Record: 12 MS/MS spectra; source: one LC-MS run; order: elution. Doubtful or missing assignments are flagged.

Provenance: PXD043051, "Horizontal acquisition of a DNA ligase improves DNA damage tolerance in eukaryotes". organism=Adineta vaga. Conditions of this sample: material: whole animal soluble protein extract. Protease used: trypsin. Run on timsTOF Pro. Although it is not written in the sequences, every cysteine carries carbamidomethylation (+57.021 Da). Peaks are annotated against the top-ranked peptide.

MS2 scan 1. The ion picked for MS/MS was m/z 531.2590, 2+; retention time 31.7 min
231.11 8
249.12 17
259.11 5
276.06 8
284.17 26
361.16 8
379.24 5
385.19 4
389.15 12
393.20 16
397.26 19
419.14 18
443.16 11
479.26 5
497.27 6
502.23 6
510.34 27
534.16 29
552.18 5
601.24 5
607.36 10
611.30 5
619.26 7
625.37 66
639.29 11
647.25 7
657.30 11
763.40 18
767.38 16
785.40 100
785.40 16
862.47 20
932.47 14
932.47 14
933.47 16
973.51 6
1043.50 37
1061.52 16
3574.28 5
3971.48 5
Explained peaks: y2 +HK at 284.17; y3 +I at 397.26; y4 +I at 510.34; y5 +D at 625.37; y6 +C at 785.40; y6^2+ at 393.20; y7 +F at 932.47; b4 at 552.18; y3-H2O at 379.24; y5-H2O at 607.36; y6-H2O at 767.38; b2-H2O at 259.11; b3-H2O at 419.14; b4-H2O at 534.16; b5-H2O at 647.25; a2 at 249.12; internal-CD at 276.06; internal-CDI at 389.15; internal-DIIH at 479.26; internal-CDII at 502.23; y7 isotope at 933.47
Ranked matches:
* EFCDIIHK | 0.99
Observed mass: 1060.503 Da | Order not fixed by the main ion series: H7-K8

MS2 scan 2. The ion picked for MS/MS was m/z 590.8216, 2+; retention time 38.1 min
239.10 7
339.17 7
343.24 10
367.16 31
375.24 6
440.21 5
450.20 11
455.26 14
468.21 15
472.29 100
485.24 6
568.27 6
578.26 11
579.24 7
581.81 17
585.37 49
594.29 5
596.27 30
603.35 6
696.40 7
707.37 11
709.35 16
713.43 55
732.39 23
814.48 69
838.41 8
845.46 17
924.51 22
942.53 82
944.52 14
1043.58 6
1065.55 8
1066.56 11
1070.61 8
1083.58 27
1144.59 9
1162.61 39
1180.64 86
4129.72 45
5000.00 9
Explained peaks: y3 +PVK at 343.24; y8 at 944.52; y9 +V at 1043.58; b5 at 594.29; b6 +L at 707.37; b7 +M at 838.41; precursor at 1180.64
Ranked matches:
* HVVEELMPVK | 0.90
Observed mass: 1179.629 Da | Order not fixed by the main ion series: V3-E5, P8-K10

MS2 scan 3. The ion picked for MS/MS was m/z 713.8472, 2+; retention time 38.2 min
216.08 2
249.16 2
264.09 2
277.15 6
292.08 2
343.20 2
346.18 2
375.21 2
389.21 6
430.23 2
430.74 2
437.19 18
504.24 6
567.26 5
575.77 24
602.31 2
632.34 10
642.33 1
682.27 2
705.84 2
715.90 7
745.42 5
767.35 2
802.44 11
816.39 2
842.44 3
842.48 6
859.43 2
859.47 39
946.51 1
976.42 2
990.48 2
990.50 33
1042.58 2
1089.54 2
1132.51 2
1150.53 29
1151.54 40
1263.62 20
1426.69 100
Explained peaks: y3 +VDR at 389.21; y4 +D at 504.24; y5 +K at 632.34; y6 +L at 745.42; y7 +G at 802.44; y8 +G at 859.47; y8^2+ at 430.23; y9 +M at 990.50; y10 +C at 1150.53; y10^2+ at 575.77; y11 +L at 1263.62; b2 +YL at 277.15; b3 +C at 437.19; b6 +MGG at 682.27; y8-NH3 at 842.44; y10-NH3^2+ at 567.26; a2 at 249.16; precursor at 1426.69; internal-CM at 292.08; internal-KDV at 343.20; y10 isotope at 1151.54
Ranked matches:
* YLCMGGLKDVDR | 0.99
Observed mass: 1425.680 Da | Order not fixed by the main ion series: V10-R12

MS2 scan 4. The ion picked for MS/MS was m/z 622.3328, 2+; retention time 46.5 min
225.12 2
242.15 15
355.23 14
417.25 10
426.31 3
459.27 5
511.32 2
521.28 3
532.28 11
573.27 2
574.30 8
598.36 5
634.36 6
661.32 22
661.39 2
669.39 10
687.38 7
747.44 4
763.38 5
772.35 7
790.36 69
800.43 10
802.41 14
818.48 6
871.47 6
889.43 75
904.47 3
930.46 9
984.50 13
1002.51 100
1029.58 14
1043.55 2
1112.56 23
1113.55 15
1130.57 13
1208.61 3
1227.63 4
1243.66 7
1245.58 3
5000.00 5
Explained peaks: y3 +LER at 417.25; y4 +D at 532.28; y5 +E at 661.32; y6 +E at 790.36; y7 +V at 889.43; y8 +L at 1002.51; y9 +Q at 1130.57; b2 +LQ at 242.15; b3 +L at 355.23; y6-H2O at 772.35; y8-H2O at 984.50; y9-H2O at 1112.56; y9-NH3 at 1113.55; b2-NH3 at 225.12; precursor at 1243.66
Ranked matches:
* LQLVEEDLER | 0.50
* IQLVEEDLER | 0.50
Observed mass: 1242.651 Da
Probable co-eluting peptide: TNPNAILTCLK, 2+, precursor 622.84. Ions: y4 at 521.28; y5 at 634.36; y6 at 747.44; y7 at 818.48; y9 at 1029.58

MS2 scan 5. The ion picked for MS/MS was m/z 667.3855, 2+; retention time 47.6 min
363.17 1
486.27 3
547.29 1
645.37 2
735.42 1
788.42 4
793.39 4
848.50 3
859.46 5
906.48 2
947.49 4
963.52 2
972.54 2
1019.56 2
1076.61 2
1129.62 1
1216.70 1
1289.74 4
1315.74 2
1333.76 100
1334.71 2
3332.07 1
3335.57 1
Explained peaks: y6 at 735.42; y7 +L at 848.50; y8 +D at 963.52; y9 +L at 1076.61; b4 at 486.27; b8 at 947.49; precursor at 1333.76
Ranked matches:
* TRLDLYANVIR | 0.90
Source protein: Isopropylmalate dehydrogenase-like domain-containing protein (EDS130_LOCUS32554, A0A816D1J6) | Observed mass: 1332.756 Da | Order not fixed by the main ion series: T1-R2, Y6-N8, V9-R11

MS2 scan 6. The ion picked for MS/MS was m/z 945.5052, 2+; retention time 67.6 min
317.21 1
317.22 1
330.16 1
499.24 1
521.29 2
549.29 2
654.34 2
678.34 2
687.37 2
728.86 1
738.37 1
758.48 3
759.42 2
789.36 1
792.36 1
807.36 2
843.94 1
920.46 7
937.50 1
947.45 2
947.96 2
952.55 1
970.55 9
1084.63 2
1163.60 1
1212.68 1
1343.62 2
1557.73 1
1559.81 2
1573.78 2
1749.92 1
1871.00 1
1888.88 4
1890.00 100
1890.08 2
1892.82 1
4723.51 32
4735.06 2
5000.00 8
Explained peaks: y3 +IGK at 317.22; y7 at 758.48; y9 +PD at 970.55; y11 +EI at 1212.68; b4 at 549.29; b5 +E at 678.34; b6 +E at 807.36; b7 +I at 920.46; b13 at 1573.78; b14^2+ +I at 843.94; y9-H2O at 952.55; b6-H2O at 789.36; b11-H2O at 1343.62; b12-H2O^2+ at 728.86; a4 at 521.29; precursor at 1890.00
Ranked matches:
* KCFIEEIPDQTLVIGK | 0.90
Observed mass: 1888.996 Da | Order not fixed by the main ion series: K1-I4, P8-D9, Q10-V13, G15-K16

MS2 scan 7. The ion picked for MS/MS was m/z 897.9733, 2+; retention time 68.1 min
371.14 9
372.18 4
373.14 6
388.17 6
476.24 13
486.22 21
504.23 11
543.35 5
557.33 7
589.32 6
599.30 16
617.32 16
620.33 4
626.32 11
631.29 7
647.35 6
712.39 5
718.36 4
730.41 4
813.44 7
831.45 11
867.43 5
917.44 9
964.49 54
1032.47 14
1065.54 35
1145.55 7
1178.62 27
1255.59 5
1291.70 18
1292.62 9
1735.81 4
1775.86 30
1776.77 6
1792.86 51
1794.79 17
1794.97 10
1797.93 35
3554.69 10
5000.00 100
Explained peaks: y6 at 647.35; y8 +GY at 867.43; y9 +P at 964.49; y10 +T at 1065.54; y11 +I at 1178.62; y12 +I at 1291.70; b5 at 504.23; b6 +I at 617.32; b7 +I at 730.41; b8 +T at 831.45; b4-H2O at 373.14; b5-H2O at 486.22; b6-H2O at 599.30; b7-H2O at 712.39; b8-H2O at 813.44; a5 at 476.24; a6 at 589.32
Ranked matches:
* ESSSIIITPGYGLCVAK | 0.90
Observed mass: 1793.932 Da | Order not fixed by the main ion series: E1-I5, G10-Y11, G12-K17

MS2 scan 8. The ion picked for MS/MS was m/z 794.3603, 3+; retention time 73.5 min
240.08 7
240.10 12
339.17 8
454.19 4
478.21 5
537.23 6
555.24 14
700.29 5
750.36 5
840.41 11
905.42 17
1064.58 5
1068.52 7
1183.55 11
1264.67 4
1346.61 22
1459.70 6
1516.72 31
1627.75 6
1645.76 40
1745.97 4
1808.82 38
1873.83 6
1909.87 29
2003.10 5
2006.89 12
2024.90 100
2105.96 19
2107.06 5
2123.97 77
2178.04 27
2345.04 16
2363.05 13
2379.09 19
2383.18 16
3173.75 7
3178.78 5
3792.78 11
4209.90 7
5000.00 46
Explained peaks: y4 at 478.21; y7 +SKF at 840.41; y9 +EV at 1068.52; y10 +D at 1183.55; y11 +Y at 1346.61; y12 +I at 1459.70; y13 +G at 1516.72; y14 +E at 1645.76; y15 +Y at 1808.82; y16 +T at 1909.87; y17 +D at 2024.90; y18 +V at 2123.97; y14-H2O at 1627.75; y17-H2O at 2006.89; y18-H2O at 2105.96; b2-H2O at 240.10; b3-H2O at 339.17; b4-H2O at 454.19; b5-H2O at 555.24
Ranked matches:
* EQVDTYEGIYDEVSKFDDTK | 0.99
Observed mass: 2380.059 Da | Order not fixed by the main ion series: E1-Q2, E12-V13, S14-F16, D17-K20

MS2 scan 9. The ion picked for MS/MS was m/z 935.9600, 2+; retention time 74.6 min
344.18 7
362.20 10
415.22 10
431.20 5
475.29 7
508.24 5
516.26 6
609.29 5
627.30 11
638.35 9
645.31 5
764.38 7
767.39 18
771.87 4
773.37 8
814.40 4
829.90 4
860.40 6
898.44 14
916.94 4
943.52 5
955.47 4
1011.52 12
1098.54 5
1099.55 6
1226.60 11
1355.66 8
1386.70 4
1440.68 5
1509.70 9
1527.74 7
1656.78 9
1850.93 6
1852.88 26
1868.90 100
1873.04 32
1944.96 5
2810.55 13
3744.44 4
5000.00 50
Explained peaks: y3 +NTK at 362.20; y4 +I at 475.29; y5 +Y at 638.35; y6 +E at 767.39; y7 +M at 898.44; y8 +L at 1011.52; y9 +S at 1098.54; y10 +Q at 1226.60; y11 +E at 1355.66; y13 +AT at 1527.74; y13^2+ at 764.38; y14 +E at 1656.78; b3 +TIE at 344.18; b4 +A at 415.22; b5 +T at 516.26; b6 +E at 645.31; b7 +Q at 773.37; b8 +S at 860.40; b13 at 1509.70; b6-H2O at 627.30; b9-H2O at 955.47; y9 isotope at 1099.55
Ranked matches:
* TIEATEQSLMEYINTK | 0.99
Observed mass: 1869.905 Da | Order not fixed by the main ion series: T1-I2, N14-K16

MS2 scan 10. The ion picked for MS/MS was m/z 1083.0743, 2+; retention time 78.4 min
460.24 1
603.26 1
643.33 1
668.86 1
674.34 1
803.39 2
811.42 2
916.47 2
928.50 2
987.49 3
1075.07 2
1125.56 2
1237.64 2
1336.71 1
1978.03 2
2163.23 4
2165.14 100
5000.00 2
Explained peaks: y5 at 674.34; y6 +E at 803.39; y7 +L at 916.47; y8 +A at 987.49; y10 +LH at 1237.64; y11 +V at 1336.71; y11^2+ at 668.86; b6 at 603.26; b9 +LLV at 928.50; b8-H2O at 811.42; precursor at 2165.14
Ranked matches:
* SVSVDDLLVLHALETNHFR | 0.90
Source protein: D-alanyl-D-alanine ligase-like protein (B3G457) | Observed mass: 2164.134 Da | Order not fixed by the main ion series: S1-D6, L10-H11, T15-R19

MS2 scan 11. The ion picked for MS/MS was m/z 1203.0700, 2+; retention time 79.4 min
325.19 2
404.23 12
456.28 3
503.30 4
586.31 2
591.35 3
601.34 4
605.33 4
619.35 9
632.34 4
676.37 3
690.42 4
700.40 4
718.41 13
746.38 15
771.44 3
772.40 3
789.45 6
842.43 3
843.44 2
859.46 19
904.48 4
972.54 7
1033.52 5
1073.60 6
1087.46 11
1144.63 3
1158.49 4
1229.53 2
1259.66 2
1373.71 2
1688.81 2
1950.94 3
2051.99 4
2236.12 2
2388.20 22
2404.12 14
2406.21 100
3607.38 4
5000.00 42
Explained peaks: y10 at 1087.46; y11 +A at 1158.49; y12 +A at 1229.53; b7 at 772.40; b8 +A at 843.44
Ranked matches:
* VVNICSVAGYLAAPGM[Oxidation]ASYCASK | 0.60
Observed mass: 2404.125 Da

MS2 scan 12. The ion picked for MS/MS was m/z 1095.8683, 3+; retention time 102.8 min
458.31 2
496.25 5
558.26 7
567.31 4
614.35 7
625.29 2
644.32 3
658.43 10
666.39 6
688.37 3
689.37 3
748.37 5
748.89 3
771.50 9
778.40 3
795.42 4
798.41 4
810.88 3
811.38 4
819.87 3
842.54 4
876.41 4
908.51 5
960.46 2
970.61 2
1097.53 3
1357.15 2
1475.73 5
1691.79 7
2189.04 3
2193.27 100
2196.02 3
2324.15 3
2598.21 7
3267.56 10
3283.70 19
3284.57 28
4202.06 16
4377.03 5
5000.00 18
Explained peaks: y4 at 496.25; y13^2+ at 748.37; y21 at 2324.15; y23 +CN at 2598.21; b6 at 688.37; b15 at 1691.79; b5-NH3 at 558.26
Ranked matches:
* QGFLEICNSILSEEAVLGFDYGFSIHDPK | 0.60
Observed mass: 3284.583 Da